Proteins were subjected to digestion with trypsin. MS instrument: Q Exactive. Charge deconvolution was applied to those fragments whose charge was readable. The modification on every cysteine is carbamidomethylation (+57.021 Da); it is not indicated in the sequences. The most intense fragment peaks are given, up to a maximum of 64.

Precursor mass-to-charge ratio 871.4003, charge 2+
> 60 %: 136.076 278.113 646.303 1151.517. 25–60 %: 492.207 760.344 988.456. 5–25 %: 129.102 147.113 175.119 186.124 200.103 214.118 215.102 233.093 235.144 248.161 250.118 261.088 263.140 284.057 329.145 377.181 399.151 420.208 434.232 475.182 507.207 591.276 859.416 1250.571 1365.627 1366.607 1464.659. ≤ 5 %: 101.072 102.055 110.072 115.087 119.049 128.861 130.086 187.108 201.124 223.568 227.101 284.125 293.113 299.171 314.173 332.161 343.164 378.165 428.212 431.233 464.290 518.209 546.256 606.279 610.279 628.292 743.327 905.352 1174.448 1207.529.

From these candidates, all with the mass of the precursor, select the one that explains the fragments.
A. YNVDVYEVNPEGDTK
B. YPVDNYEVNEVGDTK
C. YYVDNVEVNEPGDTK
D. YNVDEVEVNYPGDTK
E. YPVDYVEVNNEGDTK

A
Series b and y, matched ions: 13 for A, 3 for B, 7 for C, 9 for D and 3 for E.

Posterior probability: 0.99
Peak labels: E immonium = 102.06, y1-H2O = 129.10, y1-NH3 = 130.09, Y immonium = 136.08, y1 = 147.11, internal-NV-CO = 186.12, internal-VD-CO = 187.11, internal-NV = 214.12, internal-VD = 215.10, internal-PE = 227.10, internal-VY-CO = 235.14, y2 = 248.16, a2 = 250.12, b2-NH3 = 261.09, internal-VY = 263.14, b2 = 278.11, internal-PEG = 284.13, internal-YE = 293.11, internal-VDV = 314.17, internal-NVD = 329.15, b3 = 377.18, internal-DVY = 378.17, internal-PEGD = 399.15, y4 = 420.21, internal-NVDV = 428.21, b4-NH3 = 475.18, b4 = 492.21, internal-DVYE = 507.21, b5 = 591.28, y6-H2O = 628.29, y6 = 646.30, y7-NH3 = 743.33, y7 = 760.34, y8 = 859.42, y9 = 988.46, y10 = 1151.52, y12 = 1365.63